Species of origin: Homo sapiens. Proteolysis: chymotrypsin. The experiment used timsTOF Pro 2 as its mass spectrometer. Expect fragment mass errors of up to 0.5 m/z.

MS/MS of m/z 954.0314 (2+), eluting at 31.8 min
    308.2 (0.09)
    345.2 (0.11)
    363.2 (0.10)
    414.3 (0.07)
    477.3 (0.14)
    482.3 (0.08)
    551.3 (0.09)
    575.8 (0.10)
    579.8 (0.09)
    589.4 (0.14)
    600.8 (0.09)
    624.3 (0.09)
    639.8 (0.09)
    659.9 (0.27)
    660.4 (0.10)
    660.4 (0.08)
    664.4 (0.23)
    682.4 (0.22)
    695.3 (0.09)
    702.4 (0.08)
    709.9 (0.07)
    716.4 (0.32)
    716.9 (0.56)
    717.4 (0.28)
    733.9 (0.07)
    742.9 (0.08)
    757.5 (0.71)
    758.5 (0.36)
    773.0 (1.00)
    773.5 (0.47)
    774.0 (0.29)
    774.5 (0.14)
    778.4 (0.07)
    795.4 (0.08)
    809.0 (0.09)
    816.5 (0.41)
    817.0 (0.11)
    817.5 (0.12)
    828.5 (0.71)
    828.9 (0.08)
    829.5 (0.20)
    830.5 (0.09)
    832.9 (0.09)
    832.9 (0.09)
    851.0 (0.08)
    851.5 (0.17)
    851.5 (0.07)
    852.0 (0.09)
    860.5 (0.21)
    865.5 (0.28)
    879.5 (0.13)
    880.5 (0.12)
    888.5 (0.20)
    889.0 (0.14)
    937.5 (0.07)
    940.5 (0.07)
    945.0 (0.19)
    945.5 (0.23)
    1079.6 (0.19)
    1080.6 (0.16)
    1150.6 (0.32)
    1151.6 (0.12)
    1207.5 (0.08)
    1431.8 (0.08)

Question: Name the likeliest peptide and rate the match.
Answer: KAVDHINSTIAPALISSGL (confidence 0.99)

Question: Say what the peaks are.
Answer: y4-18 (345.2) | y4 (363.2) | b4 (414.3) | b5 (551.3) | b11^2 (575.8) | y6 (589.4) | b12^2 (624.3) | b13^2 (659.9) | y7 (660.4) | b6 (664.4) | b14^2 (716.4) | y8 (757.5) | y8 M+1 (758.5) | b15^2 (773.0) | b7 (778.4) | b16^2 (816.5) | y9 (828.5) | b17-18^2 (851.0) | b8 (865.5) | b18^2 (888.5) | prec-18^2 (945.0) | b10 (1079.6) | b10 M+1 (1080.6) | b11 (1150.6) | b11 M+1 (1151.6) | b14 (1431.8)

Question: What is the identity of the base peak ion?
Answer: It is b15^2 at m/z 773.0: the first 15 residues (KAVDHINSTIAPALI), charge 2+.

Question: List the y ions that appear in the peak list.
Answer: y4, y6, y7, y8 and y9.